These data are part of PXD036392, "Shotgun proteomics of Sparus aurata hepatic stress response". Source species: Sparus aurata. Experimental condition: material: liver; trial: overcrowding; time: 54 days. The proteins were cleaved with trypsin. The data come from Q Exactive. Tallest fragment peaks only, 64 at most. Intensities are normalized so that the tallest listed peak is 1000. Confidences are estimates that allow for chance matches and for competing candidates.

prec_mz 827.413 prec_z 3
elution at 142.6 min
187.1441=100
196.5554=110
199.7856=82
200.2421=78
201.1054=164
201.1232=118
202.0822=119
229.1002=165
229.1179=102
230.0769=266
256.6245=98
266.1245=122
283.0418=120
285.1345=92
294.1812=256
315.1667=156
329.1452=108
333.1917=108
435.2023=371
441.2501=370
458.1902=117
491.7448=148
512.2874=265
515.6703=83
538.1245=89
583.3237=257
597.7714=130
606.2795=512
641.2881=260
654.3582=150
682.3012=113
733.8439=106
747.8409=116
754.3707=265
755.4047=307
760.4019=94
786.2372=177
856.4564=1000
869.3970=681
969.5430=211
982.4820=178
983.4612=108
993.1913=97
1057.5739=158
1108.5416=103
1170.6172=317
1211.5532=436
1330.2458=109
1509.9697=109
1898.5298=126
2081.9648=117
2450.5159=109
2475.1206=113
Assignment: PMFHQLDINDVNSITTAAAFFK
Estimated probability: 99%
Modifications: none
Chemical formula: C113H170N28O33S
Calculated monoisotopic mass: 2479.2206 Da
Intensity explained: 76%
Peak identities:
187.1441=100 (n/a)
196.5554=110 (n/a)
199.7856=82 (n/a)
200.2421=78 (n/a)
201.1054=164 (a2)
201.1232=118 (SI internal)
202.0822=119 (NS internal)
229.1002=165 (b2)
229.1179=102 (LD internal)
230.0769=266 (ND internal)
256.6245=98 (n/a)
266.1245=122 (HQ internal)
283.0418=120 (n/a)
285.1345=92 (FH internal)
294.1812=256 (y2)
315.1667=156 (NSI internal)
329.1452=108 (NDV internal)
333.1917=108 (n/a)
435.2023=371 (b7 2+)
441.2501=370 (y3)
458.1902=117 (DIND internal)
491.7448=148 (b8 2+)
512.2874=265 (y4)
515.6703=83 (n/a)
538.1245=89 (n/a)
583.3237=257 (y5)
597.7714=130 (b10-NH3 2+)
606.2795=512 (b10 2+)
641.2881=260 (b5)
654.3582=150 (y6)
682.3012=113 (n/a)
733.8439=106 (n/a)
747.8409=116 (b13-NH3 2+)
754.3707=265 (b6)
755.4047=307 (y7)
760.4019=94 (n/a)
786.2372=177 (n/a)
856.4564=1000 (y8)
869.3970=681 (b7)
969.5430=211 (y9)
982.4820=178 (b8)
983.4612=108 (n/a)
993.1913=97 (n/a)
1057.5739=158 (n/a)
1108.5416=103 (n/a)
1170.6172=317 (y11)
1211.5532=436 (b10)
1330.2458=109 (n/a)
1509.9697=109 (n/a)
1898.5298=126 (n/a)
2081.9648=117 (n/a)
2450.5159=109 (n/a)
2475.1206=113 (n/a)